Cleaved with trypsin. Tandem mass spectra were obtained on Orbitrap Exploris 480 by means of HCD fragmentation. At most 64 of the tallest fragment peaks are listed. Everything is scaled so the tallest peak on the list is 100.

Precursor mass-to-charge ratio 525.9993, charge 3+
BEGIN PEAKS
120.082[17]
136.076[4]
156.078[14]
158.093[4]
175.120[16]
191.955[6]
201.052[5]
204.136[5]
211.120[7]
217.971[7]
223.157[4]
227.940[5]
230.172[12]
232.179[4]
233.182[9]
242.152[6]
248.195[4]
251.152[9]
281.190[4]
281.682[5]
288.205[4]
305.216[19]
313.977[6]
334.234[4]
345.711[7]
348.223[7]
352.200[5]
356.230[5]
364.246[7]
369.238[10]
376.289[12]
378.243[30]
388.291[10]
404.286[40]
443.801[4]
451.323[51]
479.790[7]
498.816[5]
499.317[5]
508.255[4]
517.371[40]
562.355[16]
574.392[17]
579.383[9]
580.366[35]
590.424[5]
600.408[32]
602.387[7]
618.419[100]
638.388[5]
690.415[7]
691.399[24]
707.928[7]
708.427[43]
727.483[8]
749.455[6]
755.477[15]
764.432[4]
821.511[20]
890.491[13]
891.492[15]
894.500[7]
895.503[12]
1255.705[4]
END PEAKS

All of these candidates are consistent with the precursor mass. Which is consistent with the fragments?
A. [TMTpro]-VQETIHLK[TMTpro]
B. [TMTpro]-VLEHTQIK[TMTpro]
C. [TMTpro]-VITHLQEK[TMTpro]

C.

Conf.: 0.99
What each peak is: 223.157 -> HL-CO internal | 242.152 -> LQ internal | 251.152 -> HL internal | 281.682 -> y2-H2O++ | 305.216 -> cleaved tag | 345.711 -> y3-H2O++ | 352.200 -> ITH internal | 369.238 -> b4-H2O++ | 376.289 -> a1 | 378.243 -> b4++ | 404.286 -> b1 | 451.323 -> y1 | 479.790 -> y5++ | 498.816 -> b6++ | 499.317 -> b6++ isotope | 508.255 -> HLQE internal | 517.371 -> b2 | 562.355 -> y2-H2O | 580.366 -> y2 | 590.424 -> a3 | 600.408 -> b3-H2O | 618.419 -> b3 | 690.415 -> y3-H2O | 691.399 -> y3-NH3 | 708.427 -> y3 | 727.483 -> a4 | 755.477 -> b4 | 821.511 -> y4